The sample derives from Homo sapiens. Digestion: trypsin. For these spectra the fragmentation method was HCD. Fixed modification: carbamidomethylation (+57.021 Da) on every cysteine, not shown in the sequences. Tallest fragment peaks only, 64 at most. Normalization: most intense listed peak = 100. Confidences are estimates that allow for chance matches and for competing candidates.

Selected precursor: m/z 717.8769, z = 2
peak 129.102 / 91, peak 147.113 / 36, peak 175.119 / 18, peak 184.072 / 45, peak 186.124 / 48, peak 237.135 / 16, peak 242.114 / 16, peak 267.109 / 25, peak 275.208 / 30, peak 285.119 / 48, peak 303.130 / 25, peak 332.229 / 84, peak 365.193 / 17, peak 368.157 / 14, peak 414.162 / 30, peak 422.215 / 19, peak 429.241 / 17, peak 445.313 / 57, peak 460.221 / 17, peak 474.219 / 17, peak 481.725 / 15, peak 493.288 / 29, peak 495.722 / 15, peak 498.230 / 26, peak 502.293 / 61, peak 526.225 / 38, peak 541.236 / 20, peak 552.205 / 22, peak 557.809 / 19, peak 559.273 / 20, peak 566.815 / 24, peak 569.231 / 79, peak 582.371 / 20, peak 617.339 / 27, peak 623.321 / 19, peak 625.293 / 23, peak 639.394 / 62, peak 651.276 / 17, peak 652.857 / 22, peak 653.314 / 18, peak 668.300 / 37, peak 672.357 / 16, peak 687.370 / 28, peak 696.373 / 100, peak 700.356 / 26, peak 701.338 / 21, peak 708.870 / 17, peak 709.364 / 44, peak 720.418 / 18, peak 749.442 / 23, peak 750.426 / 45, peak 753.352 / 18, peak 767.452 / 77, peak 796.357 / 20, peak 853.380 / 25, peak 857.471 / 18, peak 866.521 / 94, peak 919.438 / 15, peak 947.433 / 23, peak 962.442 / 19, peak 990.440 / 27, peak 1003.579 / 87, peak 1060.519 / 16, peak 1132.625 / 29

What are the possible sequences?
[Carbamyl]-SATEHVQGHLGKK (99%)

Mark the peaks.
| m/z | ion |
|---|---|
| 129.102 | y1-H2O |
| 147.113 | y1 |
| 184.072 | b2-H2O |
| 186.124 | internal GK |
| 237.135 | internal HV |
| 267.109 | internal EH |
| 275.208 | y2 |
| 285.119 | b3-H2O |
| 303.130 | b3 |
| 332.229 | y3 |
| 365.193 | internal HVQ |
| 368.157 | internal TEH |
| 414.162 | b4-H2O |
| 422.215 | internal HVQG |
| 445.313 | y4 |
| 495.722 | b9(2+) |
| 502.293 | y9(2+) |
| 541.236 | a5 |
| 557.809 | y10-H2O(2+) |
| 566.815 | y10(2+) |
| 569.231 | b5 |
| 582.371 | y5 |
| 617.339 | y11(2+) |
| 639.394 | y6 |
| 652.857 | y12(2+) |
| 668.300 | b6 |
| 708.870 | precursor-H2O(2+) |
| 709.364 | precursor-NH3(2+) |
| 750.426 | y7-NH3 |
| 767.452 | y7 |
| 796.357 | b7 |
| 853.380 | b8 |
| 866.521 | y8 |
| 962.442 | a9 |
| 990.440 | b9 |
| 1003.579 | y9 |
| 1132.625 | y10 |

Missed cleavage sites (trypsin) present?
Number missed: 1, directly after K12.

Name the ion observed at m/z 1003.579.
The peak at m/z 1003.579 is assigned to y9, which represents the last 9 residues (HVQGHLGKK), charge 1+.